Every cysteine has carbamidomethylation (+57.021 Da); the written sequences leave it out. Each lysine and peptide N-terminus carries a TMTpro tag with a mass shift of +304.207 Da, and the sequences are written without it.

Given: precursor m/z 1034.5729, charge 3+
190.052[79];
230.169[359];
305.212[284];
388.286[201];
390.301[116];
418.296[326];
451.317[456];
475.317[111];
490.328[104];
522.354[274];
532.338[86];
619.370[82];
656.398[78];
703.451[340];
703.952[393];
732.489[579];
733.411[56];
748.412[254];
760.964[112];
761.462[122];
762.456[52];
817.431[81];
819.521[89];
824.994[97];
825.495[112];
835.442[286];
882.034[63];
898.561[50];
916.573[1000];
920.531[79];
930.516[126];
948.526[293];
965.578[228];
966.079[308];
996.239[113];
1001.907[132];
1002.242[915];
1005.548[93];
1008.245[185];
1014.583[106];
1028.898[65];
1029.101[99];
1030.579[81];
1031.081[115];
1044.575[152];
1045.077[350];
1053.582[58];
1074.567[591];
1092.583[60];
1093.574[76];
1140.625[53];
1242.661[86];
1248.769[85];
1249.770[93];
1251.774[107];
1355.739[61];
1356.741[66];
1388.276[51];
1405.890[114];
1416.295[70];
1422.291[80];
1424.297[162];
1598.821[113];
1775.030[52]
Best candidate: LGGSESIGS[+79.9663]PALQDGKPSPLAK
Posterior probability: 0.98
Close rivals: none
PTMs: phosphorylation on S9 | Chemical formula: C115[13C]21H229N28[15N]6O44P | Calculated monoisotopic mass: 3100.6991 Da | Mass error: -0.7 ppm | Share of listed intensity explained: 72% | Measured neutral mass: 3100.697 Da
Fragment ions: 451.317 -> y1, 522.354 -> y2, 732.489 -> y4, 819.521 -> y5, 916.573 -> y6, 1405.890 -> y8, 703.451 -> y8(2+), 760.964 -> y9(2+), 824.994 -> y10(2+), 965.578 -> y13(2+), 418.296 -> b1, 475.317 -> b2, 532.338 -> b3, 619.370 -> b4, 748.412 -> b5, 835.442 -> b6, 948.526 -> b7, 1005.548 -> b8, 1093.574 -> b16(2+), 898.561 -> y6-18, 817.431 -> b6-18, 930.516 -> b7-18, 1074.567 -> b9-98, 1242.661 -> b11-98, 1355.739 -> b12-98, 1598.821 -> b14-98, 1044.575 -> b16-98(2+), 390.301 -> a1, 920.531 -> a7, 1001.907 -> prec-98(3+), 1028.898 -> prec-17(3+), 490.328 -> int GK, 733.411 -> int QDGK, 305.212 -> tag ion, 703.952 -> y8(2+) isotope, 761.462 -> y9(2+) isotope, 825.495 -> y10(2+) isotope, 966.079 -> y13(2+) isotope, 1045.077 -> b16-98(2+) isotope, 1356.741 -> b12-98 isotope

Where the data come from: The digesting enzyme was trypsin. Dissociation method: HCD.